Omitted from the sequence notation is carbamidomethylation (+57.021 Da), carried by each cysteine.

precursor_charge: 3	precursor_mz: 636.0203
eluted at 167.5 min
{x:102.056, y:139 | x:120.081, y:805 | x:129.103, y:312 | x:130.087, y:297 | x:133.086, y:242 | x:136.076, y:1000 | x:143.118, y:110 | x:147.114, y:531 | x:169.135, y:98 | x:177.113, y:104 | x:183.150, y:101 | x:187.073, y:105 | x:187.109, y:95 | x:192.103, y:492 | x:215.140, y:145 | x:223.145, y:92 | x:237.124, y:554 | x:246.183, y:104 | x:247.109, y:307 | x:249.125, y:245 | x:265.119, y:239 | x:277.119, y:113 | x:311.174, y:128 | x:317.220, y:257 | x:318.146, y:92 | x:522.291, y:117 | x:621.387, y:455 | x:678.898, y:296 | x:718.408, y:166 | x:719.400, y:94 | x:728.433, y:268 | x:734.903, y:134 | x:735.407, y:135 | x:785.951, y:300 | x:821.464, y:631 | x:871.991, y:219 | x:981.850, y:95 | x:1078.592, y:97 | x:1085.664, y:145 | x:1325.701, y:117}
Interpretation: YTADVDGVGTLRLLDAVK
Match confidence: very strong, 99%
Molecular formula: C84H140N22O28
Calculated monoisotopic mass: 1905.0207 Da
Share of listed intensity explained: 63%
Backbone bonds with an ion: 10 of 17
Protein: GDP-mannose 4,6 dehydratase (GMDS, O60547)
Location: 123-140
Taxon: Homo sapiens
Observed mass: 1905.039 Da
Peak labels:
136.076 → imm. Y
821.464 → y16++
237.124 → a2
147.114 → y1
621.387 → y12++
129.103 → y1-H2O
247.109 → b2-H2O
785.951 → y15++
130.087 → y1-NH3
678.898 → y13++
728.433 → y14++
317.220 → y3
265.119 → b2
871.991 → y17++
215.140 → internal-TL
1085.664 → y10
187.073 → internal-AD
246.183 → y2
318.146 → b3-H2O

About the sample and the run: The origin of the sample is Homo sapiens. Recorded for this sample: method: Q Exactive, LC-MS/MS. Ions fragmented via HCD.